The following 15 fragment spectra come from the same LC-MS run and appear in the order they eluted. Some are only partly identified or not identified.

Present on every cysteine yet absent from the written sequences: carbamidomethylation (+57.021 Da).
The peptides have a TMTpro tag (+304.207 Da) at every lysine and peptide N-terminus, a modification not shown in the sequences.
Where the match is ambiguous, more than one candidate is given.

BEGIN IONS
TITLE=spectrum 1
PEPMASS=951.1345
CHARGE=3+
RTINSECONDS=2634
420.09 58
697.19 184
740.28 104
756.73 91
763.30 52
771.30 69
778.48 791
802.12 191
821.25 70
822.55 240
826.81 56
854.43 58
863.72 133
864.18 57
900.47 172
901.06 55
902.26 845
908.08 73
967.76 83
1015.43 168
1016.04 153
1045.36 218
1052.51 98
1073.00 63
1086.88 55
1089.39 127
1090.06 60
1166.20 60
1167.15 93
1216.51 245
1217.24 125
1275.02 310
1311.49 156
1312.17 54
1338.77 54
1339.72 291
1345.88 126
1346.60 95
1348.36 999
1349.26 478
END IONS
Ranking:
#1 DTGEN[+0.9840]TEGKKDEDAGQDE, probability 0.85
Identified fragments: 902.26 (b17(3+)); 778.48 (b13(3+)); 1216.51 (y17(2+)); 822.55 (b5); 1045.36 (b11(2+)); 802.12 (b14(3+)); 697.19 (b11(3+)); 900.47 (y11(2+)); 1015.43 (y13(2+)); 740.28 (b12(3+)); 1052.51 (b7); 1167.15 (b13(2+)); 821.25 (b15(3+)); 771.30 (b9(2+)); 1073.00 (y14(2+)); 1166.20 (y16(2+)); 420.09 (b1); 763.30 (y7)

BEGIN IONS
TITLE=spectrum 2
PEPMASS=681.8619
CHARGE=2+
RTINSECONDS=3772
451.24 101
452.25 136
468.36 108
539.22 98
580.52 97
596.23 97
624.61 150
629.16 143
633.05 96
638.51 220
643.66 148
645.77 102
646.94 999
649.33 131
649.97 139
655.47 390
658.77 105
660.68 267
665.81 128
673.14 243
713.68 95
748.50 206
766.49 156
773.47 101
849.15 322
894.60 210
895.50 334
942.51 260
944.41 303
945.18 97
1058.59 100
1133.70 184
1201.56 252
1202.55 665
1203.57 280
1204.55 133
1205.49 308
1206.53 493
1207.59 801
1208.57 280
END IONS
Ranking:
#1 YAVQQYMR, probability 0.70
Identified fragments: 895.50 (y7); 673.14 (precursor-18(2+)); 638.51 (b3); 894.60 (b5); 748.50 (b4-18); 766.49 (b4); 452.25 (y3-17); 468.36 (b1); 451.24 (y3-18); 539.22 (b2)

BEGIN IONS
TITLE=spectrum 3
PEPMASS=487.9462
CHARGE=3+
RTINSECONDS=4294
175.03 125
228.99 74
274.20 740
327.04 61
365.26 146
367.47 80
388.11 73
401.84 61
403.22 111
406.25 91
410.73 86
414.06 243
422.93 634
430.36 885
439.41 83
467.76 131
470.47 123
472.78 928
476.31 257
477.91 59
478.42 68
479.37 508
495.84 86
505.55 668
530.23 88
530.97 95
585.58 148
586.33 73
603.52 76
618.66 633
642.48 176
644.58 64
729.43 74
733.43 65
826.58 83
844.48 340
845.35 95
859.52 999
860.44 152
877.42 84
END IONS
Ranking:
#1 TVLDSGIS[-18.0106]EVR, probability 0.75
#2 TVLDS[-18.0106]GISEVR, probability 0.10
#3 TVLDSGISE[-18.0106]VR, probability 0.05
Identified fragments (first sequence): 430.36 (b6-18(2+)); 274.20 (y2); 505.55 (b2); 422.93 (y8(2+)); 618.66 (b3); 479.37 (y9(2+)); 844.48 (y8); 642.48 (y6); 585.58 (y5); 365.26 (y7(2+)); 175.03 (y1); 470.47 (y9-18(2+)); 403.22 (y3); 845.35 (y8 iso1); 406.25 (b1); 530.23 (b8(2+)); 495.84 (b7(2+)); 410.73 (b5(2+)); 877.42 (b6); 439.41 (b6(2+)); 367.47 (b4(2+)); 729.43 (y7); 733.43 (b4); 644.58 (b10(2+)); 401.84 (b5-18(2+))

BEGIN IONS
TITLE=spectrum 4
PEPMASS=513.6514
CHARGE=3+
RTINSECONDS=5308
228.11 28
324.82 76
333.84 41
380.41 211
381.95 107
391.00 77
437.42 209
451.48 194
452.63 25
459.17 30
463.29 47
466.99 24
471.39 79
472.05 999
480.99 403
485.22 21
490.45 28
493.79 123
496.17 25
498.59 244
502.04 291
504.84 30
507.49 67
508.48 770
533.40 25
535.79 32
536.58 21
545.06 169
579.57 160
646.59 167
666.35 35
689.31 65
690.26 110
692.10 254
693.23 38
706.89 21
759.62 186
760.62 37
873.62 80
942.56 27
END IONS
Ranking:
#1 IDILNSAGK, probability 0.99
Identified fragments: 472.05 (b6-18(2+)); 508.48 (y2); 480.99 (b6(2+)); 380.41 (b4(2+)); 437.42 (b5(2+)); 451.48 (y1); 759.62 (b4); 545.06 (b8(2+)); 646.59 (b3); 579.57 (y3); 381.95 (y5-18(2+)); 873.62 (b5); 391.00 (y5(2+)); 324.82 (y4-18(2+)); 333.84 (y4(2+)); 760.62 (b4 iso1); 490.45 (y2-18); 533.40 (b2); 452.63 (y1 iso1)

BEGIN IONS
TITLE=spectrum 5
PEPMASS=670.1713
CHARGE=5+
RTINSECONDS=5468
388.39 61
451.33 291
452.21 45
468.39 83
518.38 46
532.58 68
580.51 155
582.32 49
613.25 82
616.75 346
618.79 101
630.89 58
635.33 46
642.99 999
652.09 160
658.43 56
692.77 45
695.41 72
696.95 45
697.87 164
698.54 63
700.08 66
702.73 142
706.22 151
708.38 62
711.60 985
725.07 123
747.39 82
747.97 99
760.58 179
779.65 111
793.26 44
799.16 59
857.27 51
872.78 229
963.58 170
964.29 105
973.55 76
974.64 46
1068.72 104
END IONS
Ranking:
#1 VVLYSSDYYVKPVASEETQEK, probability 0.99
Identified fragments: 711.60 (y10(2+)); 616.75 (b3 or b8(2+)); 451.33 (y1); 760.58 (y14(3+)); 963.58 (b11(2+)); 652.09 (y12(3+)); 580.51 (y2); 706.22 (y13(3+)); 702.73 (y10-18(2+)); 779.65 (b4); 1068.72 (b7); 618.79 (y11(3+)); 747.39 (b10(2+)); 452.21 (y1 iso1)

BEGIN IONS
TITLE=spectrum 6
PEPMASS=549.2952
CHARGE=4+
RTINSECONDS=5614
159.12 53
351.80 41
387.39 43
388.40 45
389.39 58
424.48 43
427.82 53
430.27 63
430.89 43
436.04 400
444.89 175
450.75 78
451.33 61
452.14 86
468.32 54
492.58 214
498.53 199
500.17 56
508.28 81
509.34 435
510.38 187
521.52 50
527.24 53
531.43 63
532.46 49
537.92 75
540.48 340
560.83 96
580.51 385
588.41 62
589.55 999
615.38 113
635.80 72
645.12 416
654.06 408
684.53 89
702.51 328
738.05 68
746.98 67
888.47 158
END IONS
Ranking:
#1 YFSWEGTFQHVGK, probability 0.99
Identified fragments: 589.55 (y8(2+)); 509.34 (b5(2+)); 654.06 (y9(2+)); 580.51 (y8-18(2+)); 702.51 (b3); 498.53 (y10(3+)); 444.89 (b4(2+)); 888.47 (b4); 615.38 (b2); 560.83 (y7(2+)); 684.53 (b3-18); 508.28 (y2); 537.92 (b6(2+)); 738.05 (y10-18(2+)); 746.98 (y10(2+)); 588.41 (b7(2+)); 451.33 (y1); 468.32 (b1); 159.12 (imm. W)

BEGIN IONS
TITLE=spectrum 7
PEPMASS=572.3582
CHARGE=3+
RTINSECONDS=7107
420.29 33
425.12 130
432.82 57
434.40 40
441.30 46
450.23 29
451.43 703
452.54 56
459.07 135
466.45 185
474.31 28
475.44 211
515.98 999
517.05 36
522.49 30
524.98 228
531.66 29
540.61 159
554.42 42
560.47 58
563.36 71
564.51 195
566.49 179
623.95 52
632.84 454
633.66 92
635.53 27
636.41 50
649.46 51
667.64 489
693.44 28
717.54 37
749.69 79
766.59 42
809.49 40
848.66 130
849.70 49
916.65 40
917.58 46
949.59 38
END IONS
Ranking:
#1 FLALVTVTDK, probability 0.99
Identified fragments: 515.98 (b7-18(2+)); 451.43 (y1); 667.64 (y3); 632.84 (y9(2+) or b9(2+)); 524.98 (b7(2+)); 466.45 (b6-18(2+)); 566.49 (y2); 540.61 (y7(2+)); 848.66 (b5); 425.12 (b5(2+)); 749.69 (b4); 649.46 (y3-18); 636.41 (b3); 849.70 (b5 iso1); 766.59 (y4)

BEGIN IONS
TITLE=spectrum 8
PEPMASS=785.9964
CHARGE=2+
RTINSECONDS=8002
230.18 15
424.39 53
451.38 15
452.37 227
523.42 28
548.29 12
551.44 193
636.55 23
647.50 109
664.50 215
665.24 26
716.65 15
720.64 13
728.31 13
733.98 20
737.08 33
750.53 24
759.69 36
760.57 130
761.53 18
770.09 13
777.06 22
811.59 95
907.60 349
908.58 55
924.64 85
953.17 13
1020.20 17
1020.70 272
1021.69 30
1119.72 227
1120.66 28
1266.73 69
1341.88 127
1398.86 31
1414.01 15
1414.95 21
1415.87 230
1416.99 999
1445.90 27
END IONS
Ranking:
#1 FVIFLD[-18.0106]VK, probability 0.90
Identified fragments: 907.60 (y5); 1020.70 (y6); 452.37 (b1); 1119.72 (y7); 664.50 (b3); 551.44 (b2); 760.57 (y4); 647.50 (y3); 811.59 (b4); 924.64 (b5); 908.58 (y5 iso1); 424.39 (a1); 1021.69 (b6); 523.42 (a2); 636.55 (a3); 777.06 (precursor-18(2+)); 761.53 (y4 iso1); 451.38 (y1)

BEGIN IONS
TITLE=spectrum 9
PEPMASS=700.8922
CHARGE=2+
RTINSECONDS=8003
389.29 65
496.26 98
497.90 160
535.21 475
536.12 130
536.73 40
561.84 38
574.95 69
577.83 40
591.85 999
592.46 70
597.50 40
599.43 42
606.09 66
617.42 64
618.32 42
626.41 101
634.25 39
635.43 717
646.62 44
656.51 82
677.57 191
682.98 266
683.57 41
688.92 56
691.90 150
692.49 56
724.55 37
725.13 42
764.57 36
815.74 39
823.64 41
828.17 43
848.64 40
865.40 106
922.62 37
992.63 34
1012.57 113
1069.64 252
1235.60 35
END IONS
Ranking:
#1 CIVSTFGLSI, probability 0.99
Identified fragments: 1069.64 (b7); 677.57 (b3); 691.90 (precursor-18(2+)); 1012.57 (b6); 865.40 (b5); 389.29 (y4); 823.64 (y8); 724.55 (y7); 764.57 (b4)

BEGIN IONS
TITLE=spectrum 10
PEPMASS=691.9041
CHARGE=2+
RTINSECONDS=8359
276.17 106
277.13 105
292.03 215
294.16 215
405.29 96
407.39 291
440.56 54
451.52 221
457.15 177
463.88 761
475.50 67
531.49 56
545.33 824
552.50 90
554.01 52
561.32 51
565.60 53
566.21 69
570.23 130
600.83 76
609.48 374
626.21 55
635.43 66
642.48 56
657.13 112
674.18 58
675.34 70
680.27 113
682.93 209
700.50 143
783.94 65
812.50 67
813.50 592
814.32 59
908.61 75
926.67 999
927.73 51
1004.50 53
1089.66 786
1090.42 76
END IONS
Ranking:
#1 GLGPALLYQF, probability 0.99
Identified fragments: 926.67 (b7); 1089.66 (b8); 813.50 (b6); 294.16 (y2); 682.93 (precursor-18(2+)); 457.15 (y3); 700.50 (b5); 570.23 (y4); 276.17 (y2-18); 475.50 (b2); 814.32 (b6 iso1); 1004.50 (y9-17); 927.73 (b7 iso1)

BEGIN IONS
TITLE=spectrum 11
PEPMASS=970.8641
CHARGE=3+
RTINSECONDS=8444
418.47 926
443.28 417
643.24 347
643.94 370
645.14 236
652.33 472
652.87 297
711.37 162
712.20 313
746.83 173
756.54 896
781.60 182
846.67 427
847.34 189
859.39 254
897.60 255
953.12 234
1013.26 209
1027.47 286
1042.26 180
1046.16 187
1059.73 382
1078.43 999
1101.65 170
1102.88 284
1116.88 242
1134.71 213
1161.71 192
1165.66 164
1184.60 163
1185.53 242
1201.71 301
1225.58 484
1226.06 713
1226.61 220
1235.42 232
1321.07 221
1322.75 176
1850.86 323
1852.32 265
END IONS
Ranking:
#1 IPAD[-18.0106]VDPLTITSSLSSDGVLTVNGPR, probability 0.15
#2 IPADVD[-18.0106]PLTITSSLSSDGVLTVNGPR, probability 0.15
#3 IPADVDPLTIT[-18.0106]SSLSSDGVLTVNGPR, probability 0.05
Identified fragments (first sequence): 1078.43 (b19(2+)); 418.47 (b1); 756.54 (y7); 1226.06 (b22-18(2+)); 846.67 (b14-18(2+)); 443.28 (y4); 643.24 (y6); 712.20 (b11(2+)); 1201.71 (y12); 1027.47 (y10); 897.60 (b6); 1185.53 (b21(2+)); 1134.71 (b20(2+)); 1184.60 (y12-17)

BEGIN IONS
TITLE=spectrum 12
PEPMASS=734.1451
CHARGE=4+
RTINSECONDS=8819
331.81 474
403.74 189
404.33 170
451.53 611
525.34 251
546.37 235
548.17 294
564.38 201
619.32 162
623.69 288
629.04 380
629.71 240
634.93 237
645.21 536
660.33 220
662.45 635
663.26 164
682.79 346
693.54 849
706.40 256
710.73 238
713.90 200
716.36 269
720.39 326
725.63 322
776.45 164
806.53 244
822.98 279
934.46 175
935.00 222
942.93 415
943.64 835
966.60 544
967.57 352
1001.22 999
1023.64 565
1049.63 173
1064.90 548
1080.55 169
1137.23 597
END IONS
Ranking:
#1 GLAFIQDPDGYWIEILNPNK + a sodium ion in place of a proton (+21.982 Da) (site open), probability 0.40
Identified fragments: 693.54 (b4); 662.45 (y3); 451.53 (y1); 1064.90 (y15(2+)); 966.60 (b14(2+)); 331.81 (y3(2+)); 942.93 (y13(2+)); 806.53 (b5); 546.37 (b3); 660.33 (b10(2+)); 1049.63 (b7); 776.45 (y4); 663.26 (y3 iso1)

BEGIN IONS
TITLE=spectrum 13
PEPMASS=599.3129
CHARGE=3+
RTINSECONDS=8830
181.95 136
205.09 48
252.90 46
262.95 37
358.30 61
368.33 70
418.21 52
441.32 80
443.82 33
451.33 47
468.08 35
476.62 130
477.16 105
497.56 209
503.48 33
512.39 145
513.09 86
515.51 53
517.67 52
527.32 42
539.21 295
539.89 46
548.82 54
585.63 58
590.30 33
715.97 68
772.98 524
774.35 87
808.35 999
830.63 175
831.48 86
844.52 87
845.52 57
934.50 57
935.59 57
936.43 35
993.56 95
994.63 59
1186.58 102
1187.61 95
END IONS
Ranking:
#1 LSFDNAAYPFLAY, probability 0.99
Identified fragments: 808.35 (b12(2+)); 512.39 (b7(2+)); 181.95 (y1); 476.62 (b6(2+)); 1186.58 (b8); 1187.61 (b8 iso1); 844.52 (y7); 513.09 (y4); 715.97 (b10(2+)); 934.50 (b6-18); 845.52 (y7 iso1); 418.21 (b1); 252.90 (y2)

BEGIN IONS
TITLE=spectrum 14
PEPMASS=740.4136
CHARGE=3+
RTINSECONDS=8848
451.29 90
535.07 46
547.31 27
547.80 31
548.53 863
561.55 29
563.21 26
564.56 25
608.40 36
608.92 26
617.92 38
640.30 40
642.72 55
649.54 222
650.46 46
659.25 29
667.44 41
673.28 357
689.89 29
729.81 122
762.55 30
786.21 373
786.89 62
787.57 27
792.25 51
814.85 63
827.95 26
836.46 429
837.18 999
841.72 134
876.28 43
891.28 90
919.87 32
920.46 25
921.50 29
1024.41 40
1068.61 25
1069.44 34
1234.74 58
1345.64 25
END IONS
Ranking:
#1 PNFEEFFEILTPK, probability 0.99
Identified fragments: 548.53 (y2); 836.46 (b11(2+)); 786.21 (b10(2+)); 673.28 (b8(2+)); 649.54 (y3); 729.81 (b9(2+)); 451.29 (y1); 535.07 (b6(2+)); 650.46 (y3 iso1); 608.40 (b7(2+)); 762.55 (y4); 921.50 (b5); 1068.61 (b6)

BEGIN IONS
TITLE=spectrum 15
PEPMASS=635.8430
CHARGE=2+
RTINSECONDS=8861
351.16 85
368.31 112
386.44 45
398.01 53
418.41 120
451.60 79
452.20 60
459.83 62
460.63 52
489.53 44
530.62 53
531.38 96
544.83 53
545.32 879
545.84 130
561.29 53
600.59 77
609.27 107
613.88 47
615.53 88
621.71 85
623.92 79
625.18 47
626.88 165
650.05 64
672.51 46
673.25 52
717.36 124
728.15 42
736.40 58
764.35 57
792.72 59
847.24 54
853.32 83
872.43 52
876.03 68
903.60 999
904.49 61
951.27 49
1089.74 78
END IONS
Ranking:
#1 ILGEWWY, probability 0.98
Identified fragments: 903.60 (b5); 626.88 (precursor-18(2+)); 717.36 (b4); 418.41 (b1); 368.31 (y2); 531.38 (b2); 351.16 (y2-17); 853.32 (y6); 1089.74 (b6); 904.49 (b5 iso1)

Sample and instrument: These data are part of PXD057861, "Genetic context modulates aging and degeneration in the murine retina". Taxonomy: Mus musculus. Experimental condition: material: retina; mixed conditions: nine mouse strains at 4, 12 and 18 months, both sexes, plus pooled carrier channel. Digestion: trypsin. The instrument was Orbitrap Eclipse, and the fragmentation method was CID. Fragments were measured at unit resolution, so match them within 0.5 m/z.